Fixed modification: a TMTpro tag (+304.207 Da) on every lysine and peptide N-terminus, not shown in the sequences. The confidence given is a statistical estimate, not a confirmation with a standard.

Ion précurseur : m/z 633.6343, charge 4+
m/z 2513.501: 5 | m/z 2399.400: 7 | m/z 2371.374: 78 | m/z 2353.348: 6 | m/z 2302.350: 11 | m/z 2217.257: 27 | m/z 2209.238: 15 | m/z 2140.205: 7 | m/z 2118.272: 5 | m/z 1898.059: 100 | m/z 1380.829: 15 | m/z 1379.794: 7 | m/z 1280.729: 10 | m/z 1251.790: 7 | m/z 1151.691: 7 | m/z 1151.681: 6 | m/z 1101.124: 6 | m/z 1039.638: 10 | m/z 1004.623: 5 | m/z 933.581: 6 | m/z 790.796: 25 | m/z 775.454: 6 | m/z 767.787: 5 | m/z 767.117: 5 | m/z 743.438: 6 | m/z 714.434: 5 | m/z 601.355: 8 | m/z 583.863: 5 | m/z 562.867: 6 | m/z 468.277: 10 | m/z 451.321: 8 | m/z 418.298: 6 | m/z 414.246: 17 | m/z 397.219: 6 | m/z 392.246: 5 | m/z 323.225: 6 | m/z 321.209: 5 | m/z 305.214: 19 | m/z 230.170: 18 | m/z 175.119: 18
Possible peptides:
#1 STGKGIVEFASKPAAR 0.99
Modifications: only the fixed ones
Formula: C95[13C]21H194N24[15N]6O31
Matched intensity: 27%
Source protein: Splicing factor, proline- and glutamine-rich (Sfpq, Q8VIJ6)
Protein positions: 402-417
Taxon: Mus musculus
Labelled peaks:
- 175.119: y1+
- 305.214: cleaved tag
- 392.246: b1+
- 397.219: y4-NH3+
- 414.246: y4+
- 775.454: y12++
- 933.581: y6+
- 1004.623: y7+
- 1039.638: b5+
- 1151.681: y8+
- 1251.790: b7+
- 1280.729: y9+
- 1379.794: y10+
- 1380.829: b8+
- 2118.272: b12+

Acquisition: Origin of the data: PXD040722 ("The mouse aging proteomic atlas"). Sampled organism(s): Mus musculus. Conditions of this sample: strain: C57BL/6J; genotype: wild type; mixed in run: ages 6, 15, 24 and 30 months. Proteolysis: trypsin. Instrument | Orbitrap Fusion Lumos.